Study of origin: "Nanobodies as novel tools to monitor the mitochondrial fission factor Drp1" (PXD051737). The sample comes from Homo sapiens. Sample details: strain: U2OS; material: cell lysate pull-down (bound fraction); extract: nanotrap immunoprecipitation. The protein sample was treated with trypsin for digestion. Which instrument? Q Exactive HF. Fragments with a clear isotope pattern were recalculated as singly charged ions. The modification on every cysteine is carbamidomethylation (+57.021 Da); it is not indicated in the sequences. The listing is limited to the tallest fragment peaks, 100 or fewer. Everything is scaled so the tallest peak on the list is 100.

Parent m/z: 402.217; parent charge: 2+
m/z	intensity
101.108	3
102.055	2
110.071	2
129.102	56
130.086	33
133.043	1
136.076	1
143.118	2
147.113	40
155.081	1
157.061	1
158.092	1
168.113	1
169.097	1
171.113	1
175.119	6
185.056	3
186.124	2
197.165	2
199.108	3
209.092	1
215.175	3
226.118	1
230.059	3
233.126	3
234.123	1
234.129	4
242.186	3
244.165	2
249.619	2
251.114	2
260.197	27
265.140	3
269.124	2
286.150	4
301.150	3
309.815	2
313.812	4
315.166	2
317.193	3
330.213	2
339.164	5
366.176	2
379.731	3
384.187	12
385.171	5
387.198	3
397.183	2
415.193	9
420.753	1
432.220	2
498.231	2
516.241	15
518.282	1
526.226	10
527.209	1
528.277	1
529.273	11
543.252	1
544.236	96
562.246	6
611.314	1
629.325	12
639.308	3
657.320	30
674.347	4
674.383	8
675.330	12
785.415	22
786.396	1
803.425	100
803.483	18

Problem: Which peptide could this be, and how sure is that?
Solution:
- KGDENIK (90%)
- KGDNEIK (5%)

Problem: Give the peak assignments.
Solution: [(101.11, "a1"), (102.06, "Imm-E"), (129.10, "y1-H2O"), (130.09, "y1-NH3"), (147.11, "y1"), (168.11, "b2-H2O"), (169.10, "b2-NH3"), (186.12, "b2"), (242.19, "y2-H2O"), (260.20, "y2"), (301.15, "b3"), (516.24, "a5"), (526.23, "b5-H2O"), (527.21, "b5-NH3"), (544.24, "b5"), (629.33, "a6"), (639.31, "b6-H2O"), (657.32, "b6"), (675.33, "y6"), (803.43, "precursor")]

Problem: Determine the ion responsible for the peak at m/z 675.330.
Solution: At m/z 675.330 the ion is y6, which denotes the last 6 residues (GDENIK), charge 1+.

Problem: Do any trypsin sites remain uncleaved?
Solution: The chain stayed uncut after K1, which makes 1.

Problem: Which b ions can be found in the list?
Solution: b2, b3, b5 and b6.